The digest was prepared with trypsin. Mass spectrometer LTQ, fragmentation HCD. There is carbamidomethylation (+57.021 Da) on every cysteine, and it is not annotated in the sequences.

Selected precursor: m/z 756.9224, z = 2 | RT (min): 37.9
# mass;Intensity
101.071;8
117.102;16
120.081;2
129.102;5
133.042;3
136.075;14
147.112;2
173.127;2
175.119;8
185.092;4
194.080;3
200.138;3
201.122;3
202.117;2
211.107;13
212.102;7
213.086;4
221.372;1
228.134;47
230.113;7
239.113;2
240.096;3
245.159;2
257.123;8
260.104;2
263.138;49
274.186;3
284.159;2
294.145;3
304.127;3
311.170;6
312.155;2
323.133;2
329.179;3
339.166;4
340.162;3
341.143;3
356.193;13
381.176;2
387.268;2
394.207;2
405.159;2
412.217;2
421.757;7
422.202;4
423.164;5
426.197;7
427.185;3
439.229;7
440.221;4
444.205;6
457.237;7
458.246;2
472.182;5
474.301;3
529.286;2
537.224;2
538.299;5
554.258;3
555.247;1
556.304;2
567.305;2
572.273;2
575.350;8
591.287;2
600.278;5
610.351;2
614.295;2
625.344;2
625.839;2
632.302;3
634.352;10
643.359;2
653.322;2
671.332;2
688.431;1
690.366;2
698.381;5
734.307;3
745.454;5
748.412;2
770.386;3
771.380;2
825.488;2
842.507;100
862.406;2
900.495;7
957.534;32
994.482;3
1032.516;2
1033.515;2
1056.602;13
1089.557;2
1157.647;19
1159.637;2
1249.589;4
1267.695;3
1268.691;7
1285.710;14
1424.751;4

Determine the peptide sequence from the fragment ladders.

Precursor: m/z 756.9224; charge: 2+; neutral mass: 1511.830 Da.

y series from the C-terminal end, starting value H2O + H+ (19.018):
y1 175.119: +156.101 = R
y2 274.186: +99.067 = V
y3 387.268: +113.082 = L/I
y4 474.301: +87.033 = S
y5 575.350: +101.049 = T
y6 688.431: +113.081 = L/I
y7 745.454: +57.023 = G
y8 842.507: +97.053 = P
y9 957.534: +115.027 = D
y10 1056.602: +99.068 = V
y11 1157.647: +101.045 = T
y12 1285.710: +128.063 = Q
Final y -> MH+: 227.13 = possibly A + R, or L/I + N, or Q + V (order not shown)

The b series is read from the N-terminus and starts from a proton (1.007):
b2 228.134: +227.127 = possibly A + R, or L/I + N, or Q + V (order not shown)
b3 356.193: +128.059 = Q
b4 457.237: +101.044 = T
b5 556.304: +99.067 = V
b6 671.332: +115.028 = D

Putting the steps together: [227.127 Da]QTVDPGLTSLVR. This is not a full sequence. Read L as L or I.

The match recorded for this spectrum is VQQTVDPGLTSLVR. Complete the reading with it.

227.127 Da is VQ, whose residues add up to 227.127.
The peptide's calculated mass is 1511.831 Da.

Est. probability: 99%
Peak labels:
Q immonium	101.071
internal TV-CO	173.127
y1	175.119
internal DP-CO	185.092
a2	200.138
internal TV	201.122
internal QT-CO	202.117
b2-NH3	211.107
internal QT-H2O	212.102
internal DP	213.086
b2	228.134
internal QT	230.113
internal QQ	257.123
y2	274.186
internal QTV-H2O	311.170
internal VDP	312.155
internal QTV	329.179
b3-NH3	339.166
b3	356.193
y3	387.268
y8^2+	421.757
b4-H2O	439.229
internal QTVD	444.205
b4	457.237
y4	474.301
b5-H2O	538.299
b5	556.304
y5	575.350
y12-H2O^2+	634.352
y12^2+	643.359
b6-H2O	653.322
b6	671.332
y6	688.431
y13-H2O^2+	698.381
y7	745.454
p-NH3^2+	748.412
y8-NH3	825.488
y8	842.507
y9	957.534
y10	1056.602
y11	1157.647
y12-H2O	1267.695
y12-NH3	1268.691
y12	1285.710